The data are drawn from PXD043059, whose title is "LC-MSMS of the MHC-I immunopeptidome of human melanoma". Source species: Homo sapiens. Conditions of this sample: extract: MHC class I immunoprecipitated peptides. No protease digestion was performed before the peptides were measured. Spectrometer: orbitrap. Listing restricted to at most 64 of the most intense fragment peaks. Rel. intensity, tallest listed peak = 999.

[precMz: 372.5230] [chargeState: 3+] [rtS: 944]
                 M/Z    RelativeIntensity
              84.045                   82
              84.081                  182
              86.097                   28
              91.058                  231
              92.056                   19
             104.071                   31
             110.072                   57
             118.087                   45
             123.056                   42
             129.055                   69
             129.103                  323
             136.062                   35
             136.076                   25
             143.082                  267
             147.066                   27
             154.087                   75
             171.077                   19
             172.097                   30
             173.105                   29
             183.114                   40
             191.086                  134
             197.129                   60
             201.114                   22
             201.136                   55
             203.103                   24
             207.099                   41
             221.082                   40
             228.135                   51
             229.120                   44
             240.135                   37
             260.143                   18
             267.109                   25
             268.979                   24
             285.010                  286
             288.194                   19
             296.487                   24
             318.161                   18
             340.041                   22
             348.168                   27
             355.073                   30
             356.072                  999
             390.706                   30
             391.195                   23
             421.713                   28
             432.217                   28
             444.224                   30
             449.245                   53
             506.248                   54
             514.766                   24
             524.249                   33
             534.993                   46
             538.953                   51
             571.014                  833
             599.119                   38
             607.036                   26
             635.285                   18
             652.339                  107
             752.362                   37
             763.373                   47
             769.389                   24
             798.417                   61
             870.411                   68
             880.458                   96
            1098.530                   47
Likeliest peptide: SMKEKEHQV, highly likely
Modified residues: none | Formula: C46H78N14O16S | Theoretical neutral mass: 1114.5441 Da | Matched intensity: 17% | Backbone bonds with an ion: 5 of 8 | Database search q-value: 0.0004 | Protein: Pinin (PNN, Q9H307) | Taxon: Homo sapiens
What each peak is: [(118.087, "y1 +V"), (769.389, "y6"), (449.245, "y7^2+ +K"), (514.766, "y8^2+ +M"), (870.411, "b7"), (228.135, "y2-H2O"), (229.120, "y2-NH3"), (752.362, "y6-NH3"), (880.458, "y7-NH3"), (506.248, "y8-NH3^2+"), (191.086, "a2"), (84.045, "imm(E-H2O)"), (84.081, "imm(K-NH3)"), (110.072, "imm(H)")]